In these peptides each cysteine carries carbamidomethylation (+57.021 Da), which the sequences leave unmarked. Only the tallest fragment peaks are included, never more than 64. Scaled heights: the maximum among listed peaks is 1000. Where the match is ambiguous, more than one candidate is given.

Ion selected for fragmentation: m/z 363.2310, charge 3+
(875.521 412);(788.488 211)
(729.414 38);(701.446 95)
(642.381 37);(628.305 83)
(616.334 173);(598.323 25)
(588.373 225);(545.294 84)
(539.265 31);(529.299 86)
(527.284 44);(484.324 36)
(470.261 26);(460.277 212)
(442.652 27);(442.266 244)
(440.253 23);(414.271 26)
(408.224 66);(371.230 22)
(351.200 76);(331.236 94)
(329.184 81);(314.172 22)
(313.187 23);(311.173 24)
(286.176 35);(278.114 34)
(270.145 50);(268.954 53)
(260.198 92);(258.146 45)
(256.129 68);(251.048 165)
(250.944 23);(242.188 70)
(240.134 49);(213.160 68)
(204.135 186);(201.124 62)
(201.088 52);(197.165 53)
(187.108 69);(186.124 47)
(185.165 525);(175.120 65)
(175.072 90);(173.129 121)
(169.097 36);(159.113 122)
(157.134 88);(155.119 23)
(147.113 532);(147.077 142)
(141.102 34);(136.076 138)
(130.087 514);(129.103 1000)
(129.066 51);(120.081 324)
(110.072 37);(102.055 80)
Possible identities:
- LVSSLKEAIK (99%)
Modifications: none | Molecular formula: C49H90N12O15 | Calculated monoisotopic mass: 1086.6649 Da | Precursor error: +5.8 ppm | Backbone bonds with an ion: 7 of 9 | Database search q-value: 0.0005 | Protein: Citrate lyase alpha chain (citF, A0AAE6IU37) | Position in protein: 52-61 | Precursor neutral mass: 1086.671 Da | Order not fixed by the main ion series: L1-V2, S4-L5
Fragment ions:
| m/z | ion |
|---|---|
| 147.113 | y1 |
| 260.198 | y2 |
| 331.236 | y3 |
| 460.277 | y4 |
| 588.373 | y5 |
| 788.488 | y7 |
| 875.521 | y8 |
| 213.160 | b2 |
| 129.103 | y1-H2O |
| 130.087 | y1-NH3 |
| 242.188 | y2-H2O |
| 442.266 | y4-H2O |
| 286.176 | y5-NH3²⁺ |
| 185.165 | a2 |
| 147.077 | int(SS-CO) |
| 159.113 | int(VS-CO) |
| 169.097 | int(VS-H2O) |
| 173.129 | int(SL-CO) |
| 175.072 | int(SS) |
| 187.108 | int(VS) |
| 201.088 | int(EA) |
| 201.124 | int(SL) |
| 240.134 | int(KE-H2O) |
| 258.146 | int(KE) |
| 311.173 | int(KEA-H2O) |
| 314.172 | int(EAI) |
| 329.184 | int(KEA) |
| 371.230 | int(LKE) |
| 102.055 | E immonium |

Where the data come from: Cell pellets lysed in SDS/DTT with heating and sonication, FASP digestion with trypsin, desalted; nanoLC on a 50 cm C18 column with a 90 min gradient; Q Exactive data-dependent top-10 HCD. Sample details: material: cell pellet. Enzyme: trypsin. The instrument was Q Exactive.